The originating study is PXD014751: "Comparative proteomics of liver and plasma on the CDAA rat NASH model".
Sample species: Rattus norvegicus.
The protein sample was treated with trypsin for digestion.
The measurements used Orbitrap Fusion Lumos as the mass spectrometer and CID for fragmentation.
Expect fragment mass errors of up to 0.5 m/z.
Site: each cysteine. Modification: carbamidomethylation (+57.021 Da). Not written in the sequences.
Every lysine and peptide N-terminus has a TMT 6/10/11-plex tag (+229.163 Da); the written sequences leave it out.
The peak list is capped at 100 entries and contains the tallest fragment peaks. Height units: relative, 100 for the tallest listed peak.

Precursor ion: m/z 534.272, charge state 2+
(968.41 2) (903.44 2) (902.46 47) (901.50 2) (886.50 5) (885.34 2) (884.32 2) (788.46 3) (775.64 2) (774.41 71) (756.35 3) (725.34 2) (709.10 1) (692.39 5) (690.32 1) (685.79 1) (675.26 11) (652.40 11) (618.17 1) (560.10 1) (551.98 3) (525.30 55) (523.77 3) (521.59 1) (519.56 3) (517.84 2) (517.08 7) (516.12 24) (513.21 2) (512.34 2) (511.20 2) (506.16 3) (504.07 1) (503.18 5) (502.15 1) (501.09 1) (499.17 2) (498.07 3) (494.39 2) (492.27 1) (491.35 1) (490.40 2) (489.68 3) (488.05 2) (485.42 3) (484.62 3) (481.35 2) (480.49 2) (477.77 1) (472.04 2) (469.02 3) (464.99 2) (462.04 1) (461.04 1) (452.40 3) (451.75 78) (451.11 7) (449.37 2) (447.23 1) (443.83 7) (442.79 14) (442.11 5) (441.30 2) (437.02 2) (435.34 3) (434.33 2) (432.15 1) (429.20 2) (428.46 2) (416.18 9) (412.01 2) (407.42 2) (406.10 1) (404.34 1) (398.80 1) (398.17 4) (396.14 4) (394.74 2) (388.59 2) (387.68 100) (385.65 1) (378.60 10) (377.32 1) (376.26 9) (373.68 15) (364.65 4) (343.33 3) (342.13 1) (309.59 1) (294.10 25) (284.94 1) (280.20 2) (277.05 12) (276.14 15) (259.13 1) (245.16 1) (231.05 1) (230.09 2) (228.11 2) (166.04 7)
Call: ICDGVQF
How sure: near certain
PTMs: only the fixed ones; Molecular formula: C44[13C]4H75N10[15N]O14S; Calculated mass: 1066.5320 Da; Intensity explained: 35%; Backbone bonds with an ion: 5 of 6; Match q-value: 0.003; Source protein: Sorting and assembly machinery component 50 homolog (Samm50, Q6AXV4); Residues: 456-462; Species: Rattus norvegicus; Order taken from the database: D3-G4
Fragment ions:
166.04: y1
276.14: y2-H2O
294.10: y2
343.33: b1
503.18: b2
504.07: b2 13C
525.30: parent-H2O²⁺
675.26: b4
756.35: b5-H2O
774.41: b5
902.46: b6
903.44: b6 13C